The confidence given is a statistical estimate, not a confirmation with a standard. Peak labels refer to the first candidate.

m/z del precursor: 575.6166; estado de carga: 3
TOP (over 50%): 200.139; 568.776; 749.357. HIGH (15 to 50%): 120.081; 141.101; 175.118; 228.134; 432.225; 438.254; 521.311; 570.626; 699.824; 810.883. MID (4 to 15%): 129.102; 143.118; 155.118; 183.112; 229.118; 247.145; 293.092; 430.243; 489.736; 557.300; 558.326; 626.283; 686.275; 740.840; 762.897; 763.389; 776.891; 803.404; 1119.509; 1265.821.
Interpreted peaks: y1 +R 175.118, y4 +GPT 430.243, y7 2+ +YRN 432.225, y10 2+ +SGE 568.776, y11 2+ +D 626.283, y12 2+ +F 699.824, y13 2+ +V 749.357, b2 +NI 228.134, y10-NH3 1119.509, y13-NH3 2+ 740.840, a2 200.139, int. VF 247.145, imm(F) 120.081
Peptide: NIVFDSGEYRNGPTR [firm]
Molecular formula: C74H113N23O25 | Calculated monoisotopic mass: 1723.8278 Da | Precursor mass error: +0.1 ppm | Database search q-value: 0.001 | Order not fixed by the main ion series: N1-I2, S6-E8, Y9-N11, G12-T14

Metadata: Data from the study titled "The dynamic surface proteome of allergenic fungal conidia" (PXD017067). Proteolysis was carried out with trypsin. Note that the instrument was Q Exactive.